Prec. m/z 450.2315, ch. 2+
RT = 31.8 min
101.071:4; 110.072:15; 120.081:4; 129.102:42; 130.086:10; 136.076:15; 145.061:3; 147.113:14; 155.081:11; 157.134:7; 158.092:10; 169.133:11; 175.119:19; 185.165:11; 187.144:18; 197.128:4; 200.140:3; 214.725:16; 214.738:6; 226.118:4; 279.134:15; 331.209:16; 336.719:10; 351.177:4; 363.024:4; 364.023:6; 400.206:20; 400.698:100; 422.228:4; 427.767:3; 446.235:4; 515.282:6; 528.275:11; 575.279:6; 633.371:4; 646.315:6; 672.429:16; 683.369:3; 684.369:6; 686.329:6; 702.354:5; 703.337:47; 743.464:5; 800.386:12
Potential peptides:
1. VPGSSPAER	fairly confident
Chemical formula: C37H62N12O14; Calculated mass: 898.4508 Da; Error: -2.7 ppm; Explained intensity: 38%; Cleavages seen: 4 of 8; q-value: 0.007; From protein: Predicted gene, 21025 (Gm21025, A0ABA7IXD5); Position in protein: 180-188; Species: Mus musculus; Observed mass: 898.448 Da; Residues the ladder does not order: S4-E8
Fragment annotation:
400.698  y8(2+)
703.337  y7
175.119  y1
800.386  y8
169.133  a2
158.092  y1-17
646.315  y6
197.128  b2

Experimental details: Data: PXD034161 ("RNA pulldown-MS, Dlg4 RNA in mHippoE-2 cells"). Sampled organism(s): Mus musculus. Experimental condition: strain: mHippoE-2; material: hippocampal cell line lysate; extract: RNA pulldown, streptavidin-agarose, biotin elution. Proteolysis: trypsin. Instrument: Q Exactive HF.